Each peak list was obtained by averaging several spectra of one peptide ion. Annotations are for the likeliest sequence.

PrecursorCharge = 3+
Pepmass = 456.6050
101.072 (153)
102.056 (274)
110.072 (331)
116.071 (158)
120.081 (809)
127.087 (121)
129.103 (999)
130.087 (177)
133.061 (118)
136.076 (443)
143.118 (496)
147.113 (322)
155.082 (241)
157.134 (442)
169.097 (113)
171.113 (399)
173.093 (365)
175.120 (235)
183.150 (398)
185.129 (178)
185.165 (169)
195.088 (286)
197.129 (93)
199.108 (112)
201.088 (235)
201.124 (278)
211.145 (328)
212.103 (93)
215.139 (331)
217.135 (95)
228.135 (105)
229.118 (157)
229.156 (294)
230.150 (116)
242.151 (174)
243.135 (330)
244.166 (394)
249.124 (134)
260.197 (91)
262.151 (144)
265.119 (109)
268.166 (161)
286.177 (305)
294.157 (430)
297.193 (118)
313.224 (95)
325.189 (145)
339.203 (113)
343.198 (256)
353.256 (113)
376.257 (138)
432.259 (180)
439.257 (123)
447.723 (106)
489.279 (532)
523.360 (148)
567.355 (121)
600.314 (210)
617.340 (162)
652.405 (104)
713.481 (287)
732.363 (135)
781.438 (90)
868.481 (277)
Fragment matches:
489.279 y5
157.134 a2
175.120 y1
600.314 y6-NH3
432.259 y4
185.129 b2
617.340 y6
101.072 imm(Q)
523.360 b5
262.151 y2
732.363 y7
313.224 b3
197.129 b4-NH3++
What it could be:
* ALKPLIDQGGLSR 99%
Mods: none
Formula: C60H106N18O18
Calculated mass: 1366.7932 Da
From protein: USG-1 protein (usg, P08390)
Protein positions: 140-152
Order taken from the database: A1-L2, P4-L5, G10-L11

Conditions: Sample source (organism): Escherichia coli. MS2 fragmentation method: HCD.